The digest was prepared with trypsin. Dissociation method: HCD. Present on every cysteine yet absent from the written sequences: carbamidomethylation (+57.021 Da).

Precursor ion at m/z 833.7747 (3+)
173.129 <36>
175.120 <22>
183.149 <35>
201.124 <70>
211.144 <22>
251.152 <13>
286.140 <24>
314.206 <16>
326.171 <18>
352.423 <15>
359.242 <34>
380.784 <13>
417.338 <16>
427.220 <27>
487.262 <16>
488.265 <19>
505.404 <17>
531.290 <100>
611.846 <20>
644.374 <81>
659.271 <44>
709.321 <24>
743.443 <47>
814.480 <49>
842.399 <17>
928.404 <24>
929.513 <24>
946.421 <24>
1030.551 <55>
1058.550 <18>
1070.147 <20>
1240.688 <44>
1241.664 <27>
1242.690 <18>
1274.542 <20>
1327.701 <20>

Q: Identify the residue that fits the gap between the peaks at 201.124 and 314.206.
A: The spacing comes out at 113.082. That corresponds to leucine or isoleucine (L/I), residue mass 113.084.

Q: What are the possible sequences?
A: SLIPIDSMDSLSPLTDAVIGDIAR, very strong

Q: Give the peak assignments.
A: a2 (173.13), y1 (175.12), internal IP-CO (183.15), b2 (201.12), internal IP (211.14), internal DAV (286.14), b3 (314.21), internal PID (326.17), y3 (359.24), internal PLTD (427.22), y5 (531.29), y12-H2O²⁺ (611.85), y6 (644.37), internal PIDSMD (659.27), y7 (743.44), y8 (814.48), y9 (929.51), y10 (1030.55), y12 (1240.69)